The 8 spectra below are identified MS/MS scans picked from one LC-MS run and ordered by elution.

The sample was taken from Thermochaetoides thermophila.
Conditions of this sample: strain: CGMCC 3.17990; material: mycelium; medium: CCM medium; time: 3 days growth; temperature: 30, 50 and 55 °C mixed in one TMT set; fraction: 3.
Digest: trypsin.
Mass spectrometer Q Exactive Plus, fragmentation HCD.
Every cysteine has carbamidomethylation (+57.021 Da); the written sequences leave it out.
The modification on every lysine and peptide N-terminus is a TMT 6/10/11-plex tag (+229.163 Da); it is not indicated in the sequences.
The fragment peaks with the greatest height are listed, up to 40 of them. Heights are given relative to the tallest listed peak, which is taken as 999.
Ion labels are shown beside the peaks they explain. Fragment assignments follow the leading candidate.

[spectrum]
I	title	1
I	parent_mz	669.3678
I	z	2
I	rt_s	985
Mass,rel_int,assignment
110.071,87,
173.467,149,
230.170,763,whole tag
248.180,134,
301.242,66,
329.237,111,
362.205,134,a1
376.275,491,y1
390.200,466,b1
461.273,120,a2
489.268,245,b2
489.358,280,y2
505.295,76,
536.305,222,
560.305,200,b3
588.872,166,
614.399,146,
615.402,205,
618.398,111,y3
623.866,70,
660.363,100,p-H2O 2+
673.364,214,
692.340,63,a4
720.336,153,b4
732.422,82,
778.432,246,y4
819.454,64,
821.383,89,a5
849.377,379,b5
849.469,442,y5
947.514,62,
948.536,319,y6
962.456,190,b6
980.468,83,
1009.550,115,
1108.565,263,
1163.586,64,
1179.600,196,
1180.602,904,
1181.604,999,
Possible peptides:
1. CVACELK - almost certain
Theoretical neutral mass: 1336.7249 Da; Explained intensity: 52%; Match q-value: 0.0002; Order not fixed by the main ion series: none
Apparently also in the isolation window: FQINSQNCIHCK, charge 3, m/z 669.68; its peaks: b2 505.295, y2 536.305, y3 673.364, b4 732.422, b5 819.454, b6 947.514

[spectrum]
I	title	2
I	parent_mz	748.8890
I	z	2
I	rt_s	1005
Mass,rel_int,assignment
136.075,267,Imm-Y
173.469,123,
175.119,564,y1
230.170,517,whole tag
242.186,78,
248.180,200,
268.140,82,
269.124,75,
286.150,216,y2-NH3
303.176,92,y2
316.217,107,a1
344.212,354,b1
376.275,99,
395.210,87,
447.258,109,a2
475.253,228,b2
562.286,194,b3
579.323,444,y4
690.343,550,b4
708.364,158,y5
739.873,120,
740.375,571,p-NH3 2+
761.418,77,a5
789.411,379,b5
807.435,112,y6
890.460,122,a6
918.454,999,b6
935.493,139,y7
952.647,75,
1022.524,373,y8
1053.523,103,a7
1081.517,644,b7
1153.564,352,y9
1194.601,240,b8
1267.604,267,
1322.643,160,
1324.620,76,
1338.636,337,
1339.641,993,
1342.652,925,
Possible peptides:
1. NMSQVEYIQR - almost certain
Theoretical neutral mass: 1495.7656 Da; Explained intensity: 68%; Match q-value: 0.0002; Order not fixed by the main ion series: none

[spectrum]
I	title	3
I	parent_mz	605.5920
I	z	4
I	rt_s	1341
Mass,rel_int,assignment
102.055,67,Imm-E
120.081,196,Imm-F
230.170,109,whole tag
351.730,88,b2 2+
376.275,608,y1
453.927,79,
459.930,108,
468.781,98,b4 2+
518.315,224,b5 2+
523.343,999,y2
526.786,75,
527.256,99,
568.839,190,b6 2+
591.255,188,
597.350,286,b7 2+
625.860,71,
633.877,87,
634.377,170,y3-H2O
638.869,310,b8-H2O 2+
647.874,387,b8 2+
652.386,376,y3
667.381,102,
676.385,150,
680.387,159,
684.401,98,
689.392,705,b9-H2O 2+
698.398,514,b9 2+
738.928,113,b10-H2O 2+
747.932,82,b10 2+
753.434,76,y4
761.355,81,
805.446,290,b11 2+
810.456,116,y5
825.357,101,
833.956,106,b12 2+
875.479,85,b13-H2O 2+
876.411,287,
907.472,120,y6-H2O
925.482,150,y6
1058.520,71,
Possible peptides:
1. KDFSVTGTTVDGTEFK - highly likely
Theoretical neutral mass: 2418.3251 Da; Explained intensity: 79%; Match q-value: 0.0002; Order not fixed by the main ion series: K1-D2, F3-S4

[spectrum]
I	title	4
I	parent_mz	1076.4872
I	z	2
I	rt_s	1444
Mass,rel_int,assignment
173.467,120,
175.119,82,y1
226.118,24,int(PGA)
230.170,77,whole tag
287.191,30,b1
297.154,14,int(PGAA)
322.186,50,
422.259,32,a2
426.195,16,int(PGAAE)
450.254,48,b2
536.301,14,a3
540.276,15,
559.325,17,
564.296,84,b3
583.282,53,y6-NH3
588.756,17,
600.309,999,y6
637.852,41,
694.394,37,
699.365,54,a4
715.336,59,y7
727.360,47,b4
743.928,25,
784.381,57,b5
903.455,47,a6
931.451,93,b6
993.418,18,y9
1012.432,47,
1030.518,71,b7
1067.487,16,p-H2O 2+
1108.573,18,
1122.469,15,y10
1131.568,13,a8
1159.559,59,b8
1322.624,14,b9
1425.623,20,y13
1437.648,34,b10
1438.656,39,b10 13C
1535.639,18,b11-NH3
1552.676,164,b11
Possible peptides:
1. GYNYGFVEYDDPGAAER - highly likely
Theoretical neutral mass: 2150.9748 Da; Explained intensity: 86%; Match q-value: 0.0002; Order not fixed by the main ion series: P12-E16

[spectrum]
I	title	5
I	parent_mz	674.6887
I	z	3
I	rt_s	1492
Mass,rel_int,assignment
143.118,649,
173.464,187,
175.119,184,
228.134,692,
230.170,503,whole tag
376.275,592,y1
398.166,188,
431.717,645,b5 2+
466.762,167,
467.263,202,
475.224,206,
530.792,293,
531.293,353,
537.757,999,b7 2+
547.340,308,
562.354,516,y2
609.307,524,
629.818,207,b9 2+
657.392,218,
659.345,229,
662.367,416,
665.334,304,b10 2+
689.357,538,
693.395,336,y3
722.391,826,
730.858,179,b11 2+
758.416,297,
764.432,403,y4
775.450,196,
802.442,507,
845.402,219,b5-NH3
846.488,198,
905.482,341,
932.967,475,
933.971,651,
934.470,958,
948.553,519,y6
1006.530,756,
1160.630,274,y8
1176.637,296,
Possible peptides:
1. MTERDPDALAMWK - almost certain
Theoretical neutral mass: 2021.0480 Da; Explained intensity: 34%; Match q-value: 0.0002; Order not fixed by the main ion series: M1-D5, P6-D7, A8-L9

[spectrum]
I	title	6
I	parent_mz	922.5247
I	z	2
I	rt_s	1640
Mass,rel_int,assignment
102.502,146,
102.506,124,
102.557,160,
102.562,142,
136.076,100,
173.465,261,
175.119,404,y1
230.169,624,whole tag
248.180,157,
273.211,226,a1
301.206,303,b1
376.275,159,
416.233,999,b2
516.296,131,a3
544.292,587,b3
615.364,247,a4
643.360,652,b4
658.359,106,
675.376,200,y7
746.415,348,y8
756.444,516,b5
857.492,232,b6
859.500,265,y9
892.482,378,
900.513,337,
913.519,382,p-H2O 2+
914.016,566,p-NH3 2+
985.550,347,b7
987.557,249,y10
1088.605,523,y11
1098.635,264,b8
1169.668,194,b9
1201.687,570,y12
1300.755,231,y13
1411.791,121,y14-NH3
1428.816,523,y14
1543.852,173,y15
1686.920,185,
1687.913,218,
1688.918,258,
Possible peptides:
1. ADQVLTQIAGTGATLR - almost certain
Theoretical neutral mass: 1843.0366 Da; Explained intensity: 78%; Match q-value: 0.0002; Order not fixed by the main ion series: G10-L15

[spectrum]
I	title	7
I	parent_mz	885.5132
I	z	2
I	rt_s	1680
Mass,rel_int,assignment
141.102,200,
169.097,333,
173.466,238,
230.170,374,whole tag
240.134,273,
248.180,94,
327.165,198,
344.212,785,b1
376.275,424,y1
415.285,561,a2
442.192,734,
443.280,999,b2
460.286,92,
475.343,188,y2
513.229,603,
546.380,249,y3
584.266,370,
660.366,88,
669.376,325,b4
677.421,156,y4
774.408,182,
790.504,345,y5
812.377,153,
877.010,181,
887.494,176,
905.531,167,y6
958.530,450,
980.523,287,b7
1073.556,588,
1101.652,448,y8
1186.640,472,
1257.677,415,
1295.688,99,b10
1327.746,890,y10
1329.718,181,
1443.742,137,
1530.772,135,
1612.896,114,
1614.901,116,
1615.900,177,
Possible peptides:
1. NVPEPVDLMAVK - almost certain
Theoretical neutral mass: 1769.0163 Da; Explained intensity: 48%; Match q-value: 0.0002; Order not fixed by the main ion series: P3-E4, P5-V6

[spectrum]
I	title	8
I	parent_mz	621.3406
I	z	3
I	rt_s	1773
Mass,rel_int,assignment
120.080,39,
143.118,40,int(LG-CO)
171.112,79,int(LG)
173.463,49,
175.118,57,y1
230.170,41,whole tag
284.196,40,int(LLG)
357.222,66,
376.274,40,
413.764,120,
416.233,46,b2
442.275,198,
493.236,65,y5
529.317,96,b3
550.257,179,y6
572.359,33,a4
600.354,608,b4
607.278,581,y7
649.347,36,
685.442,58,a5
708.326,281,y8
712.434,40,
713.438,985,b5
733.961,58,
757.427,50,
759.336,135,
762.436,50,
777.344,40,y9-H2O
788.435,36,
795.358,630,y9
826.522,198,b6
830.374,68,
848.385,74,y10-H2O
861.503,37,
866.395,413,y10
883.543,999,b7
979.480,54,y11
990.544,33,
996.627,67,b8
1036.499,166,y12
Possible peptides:
1. ADLALLGLASTGGGSSSR - almost certain
Theoretical neutral mass: 1861.0108 Da; Explained intensity: 85%; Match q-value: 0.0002; Order not fixed by the main ion series: A1-D2, G14-S17